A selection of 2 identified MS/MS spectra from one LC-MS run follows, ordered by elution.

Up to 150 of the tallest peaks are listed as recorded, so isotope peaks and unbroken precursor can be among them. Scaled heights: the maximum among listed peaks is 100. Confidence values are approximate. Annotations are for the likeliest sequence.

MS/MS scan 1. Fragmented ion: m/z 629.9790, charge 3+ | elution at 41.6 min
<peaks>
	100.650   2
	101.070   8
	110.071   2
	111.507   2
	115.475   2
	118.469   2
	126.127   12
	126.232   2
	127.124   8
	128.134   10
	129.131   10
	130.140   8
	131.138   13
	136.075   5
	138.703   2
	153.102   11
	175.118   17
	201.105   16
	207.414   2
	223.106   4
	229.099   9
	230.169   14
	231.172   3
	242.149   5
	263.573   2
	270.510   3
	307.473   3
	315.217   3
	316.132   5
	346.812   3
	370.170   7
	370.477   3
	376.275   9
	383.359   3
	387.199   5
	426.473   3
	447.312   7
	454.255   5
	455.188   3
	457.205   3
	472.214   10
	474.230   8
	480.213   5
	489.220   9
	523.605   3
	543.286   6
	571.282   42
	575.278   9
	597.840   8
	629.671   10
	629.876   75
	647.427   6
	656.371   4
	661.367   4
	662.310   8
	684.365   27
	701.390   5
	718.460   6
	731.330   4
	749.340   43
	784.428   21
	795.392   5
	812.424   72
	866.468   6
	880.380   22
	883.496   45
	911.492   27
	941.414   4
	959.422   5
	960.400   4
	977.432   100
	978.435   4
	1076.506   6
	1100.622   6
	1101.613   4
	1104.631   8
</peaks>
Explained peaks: 175.118 -> y1 | 387.199 -> y3 | 474.230 -> y4 | 575.278 -> y5 | 662.310 -> y6 | 749.340 -> y7 | 880.380 -> y8 | 977.432 -> y9 | 489.220 -> y9(2+) | 1076.506 -> y10 | 472.214 -> b4 | 571.282 -> b5 | 684.365 -> b6 | 812.424 -> b7 | 911.492 -> b8 | 370.170 -> y3-NH3 | 457.205 -> y4-NH3 | 731.330 -> y7-H2O | 959.422 -> y9-H2O | 960.400 -> y9-NH3 | 480.213 -> y9-H2O(2+) | 455.188 -> b4-NH3 | 795.392 -> b7-NH3 | 543.286 -> a5 | 656.371 -> a6 | 784.428 -> a7 | 883.496 -> a8 | 201.105 -> int PM-CO | 229.099 -> int PM | 242.149 -> int LQ | 316.132 -> int PMS | 101.070 -> imm. Q | 126.127 -> tag reporter | 127.124 -> tag reporter | 128.134 -> tag reporter | 129.131 -> tag reporter | 130.140 -> tag reporter | 131.138 -> tag reporter | 978.435 -> y9+i
Interpretation: RGEEVLQVPMSSTSPDR
Assignment confidence: 0.99

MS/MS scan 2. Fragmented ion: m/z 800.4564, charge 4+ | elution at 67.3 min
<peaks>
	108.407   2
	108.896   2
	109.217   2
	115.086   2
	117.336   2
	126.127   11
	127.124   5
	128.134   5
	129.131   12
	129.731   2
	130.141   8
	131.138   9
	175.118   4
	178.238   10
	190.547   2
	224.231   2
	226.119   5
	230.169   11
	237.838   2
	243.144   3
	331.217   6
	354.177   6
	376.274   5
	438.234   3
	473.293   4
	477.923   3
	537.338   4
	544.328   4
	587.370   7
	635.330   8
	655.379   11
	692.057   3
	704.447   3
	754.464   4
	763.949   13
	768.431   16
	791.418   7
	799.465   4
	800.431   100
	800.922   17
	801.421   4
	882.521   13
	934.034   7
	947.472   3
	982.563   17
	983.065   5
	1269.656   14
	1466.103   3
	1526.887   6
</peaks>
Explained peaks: 376.274 -> y1 | 587.370 -> y4 | 537.338 -> y6(2+) | 1526.887 -> y11 | 763.949 -> y11(2+) | 934.034 -> y15(2+) | 982.563 -> y16(2+) | 655.379 -> y16(3+) | 473.293 -> b2 | 544.328 -> b3 | 754.464 -> b5 | 882.521 -> b6 | 226.119 -> int QP | 354.177 -> int QPQ | 438.234 -> int PPATA | 230.169 -> intact tag | 126.127 -> tag reporter | 127.124 -> tag reporter | 128.134 -> tag reporter | 129.131 -> tag reporter | 130.141 -> tag reporter | 131.138 -> tag reporter | 983.065 -> y16(2+)+i
Interpretation: DK[TMT6plex]APLQPQQPPATAPGIADEK[TMT6plex]PGGK[TMT6plex]
Assignment confidence: 0.90

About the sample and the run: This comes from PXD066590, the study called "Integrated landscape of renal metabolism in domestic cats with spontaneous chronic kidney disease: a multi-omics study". Sampled organism(s): Felis catus. Conditions of this sample: material: kidney cortex. Enzyme: trypsin. Instrument for these spectra: Orbitrap Fusion Lumos.